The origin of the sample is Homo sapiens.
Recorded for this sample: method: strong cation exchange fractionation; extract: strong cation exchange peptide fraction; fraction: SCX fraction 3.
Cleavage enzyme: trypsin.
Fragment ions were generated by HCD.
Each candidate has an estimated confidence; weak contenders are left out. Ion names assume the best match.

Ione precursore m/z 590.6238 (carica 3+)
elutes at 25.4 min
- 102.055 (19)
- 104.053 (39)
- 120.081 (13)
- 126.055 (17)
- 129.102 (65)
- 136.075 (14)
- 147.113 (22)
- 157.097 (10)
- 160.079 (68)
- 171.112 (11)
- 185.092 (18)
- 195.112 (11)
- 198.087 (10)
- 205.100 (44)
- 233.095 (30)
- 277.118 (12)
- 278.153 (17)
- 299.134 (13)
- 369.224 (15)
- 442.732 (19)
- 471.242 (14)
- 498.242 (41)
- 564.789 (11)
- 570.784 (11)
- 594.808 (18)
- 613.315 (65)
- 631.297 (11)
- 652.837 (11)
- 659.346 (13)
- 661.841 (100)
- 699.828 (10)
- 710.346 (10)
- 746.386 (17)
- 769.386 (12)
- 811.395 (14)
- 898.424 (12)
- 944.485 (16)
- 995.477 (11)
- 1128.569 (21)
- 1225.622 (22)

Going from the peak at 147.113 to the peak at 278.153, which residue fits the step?
The spacing of 131.040 matches methionine (M), whose residue mass is 131.040.

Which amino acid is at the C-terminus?
K (lysine).

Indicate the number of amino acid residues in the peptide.
17 amino acid residues.

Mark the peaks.
147.113  y_1 +K
278.153  y_2 +M
746.386  y_6
944.485  y_8 +PT
1128.569  y_10 +PS
564.789  y_10^2
1225.622  y_11 +P
613.315  y_11^2
661.841  y_12^2 +P
769.386  y_15^2 +GSA
233.095  b_2 +MT
129.102  y_1-H2O
652.837  y_12-H2O^2
811.395  y_16-NH3^2
205.100  a_2
157.097  int. PS-CO
185.092  int. PS
195.112  int. PP
102.055  imm(E)
104.053  imm(M)

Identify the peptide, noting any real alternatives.
MTGSAPPPSPTPNKEMK
Confidence in the match: 99%

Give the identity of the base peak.
The signal at m/z 661.841 corresponds to y_12^2, namely the last 12 residues (PPPSPTPNKEMK), charge 2+.